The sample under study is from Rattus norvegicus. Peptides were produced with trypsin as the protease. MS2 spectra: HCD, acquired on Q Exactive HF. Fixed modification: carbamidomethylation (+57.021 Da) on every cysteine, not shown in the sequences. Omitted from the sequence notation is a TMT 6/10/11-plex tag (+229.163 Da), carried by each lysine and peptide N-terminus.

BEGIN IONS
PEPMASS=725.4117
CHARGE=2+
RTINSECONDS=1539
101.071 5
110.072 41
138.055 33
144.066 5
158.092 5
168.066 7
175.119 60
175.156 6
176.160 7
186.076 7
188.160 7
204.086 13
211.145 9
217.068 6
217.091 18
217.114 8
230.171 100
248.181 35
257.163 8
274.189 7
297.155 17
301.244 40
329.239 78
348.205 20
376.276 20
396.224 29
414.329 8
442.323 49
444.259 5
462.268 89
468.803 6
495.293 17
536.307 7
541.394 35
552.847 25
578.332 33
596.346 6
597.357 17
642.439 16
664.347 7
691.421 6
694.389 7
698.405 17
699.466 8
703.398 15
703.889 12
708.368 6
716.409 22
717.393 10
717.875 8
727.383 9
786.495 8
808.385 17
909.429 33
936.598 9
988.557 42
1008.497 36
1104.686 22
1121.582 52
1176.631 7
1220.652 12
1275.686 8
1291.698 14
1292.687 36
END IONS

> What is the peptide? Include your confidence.
VIVTGSSDSTVR 0.99

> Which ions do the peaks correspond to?
158.092: y1-17 | 175.119: y1 | 230.171: tag ion | 257.163: y2-17 | 274.189: y2 | 301.244: a1 | 329.239: b1 | 414.329: a2 | 442.323: b2 | 444.259: y4-18 | 462.268: y4 | 541.394: b3 | 642.439: b4 | 699.466: b5 | 716.409: parent-18(2+) | 786.495: b6 | 808.385: y8 | 909.429: y9 | 988.557: b8 | 1008.497: y10 | 1121.582: y11 | 1176.631: b10

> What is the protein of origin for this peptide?
F-box and WD repeat domain containing 11 (Fbxw11, A0A8I6GIW9), residues 316 to 327 (shared; other genes: 1).

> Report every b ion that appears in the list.
b1, b2, b3, b4, b5, b6, b8 and b10.

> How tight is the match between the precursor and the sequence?
m/z (calc) = 725.4092; error = +3.5 ppm.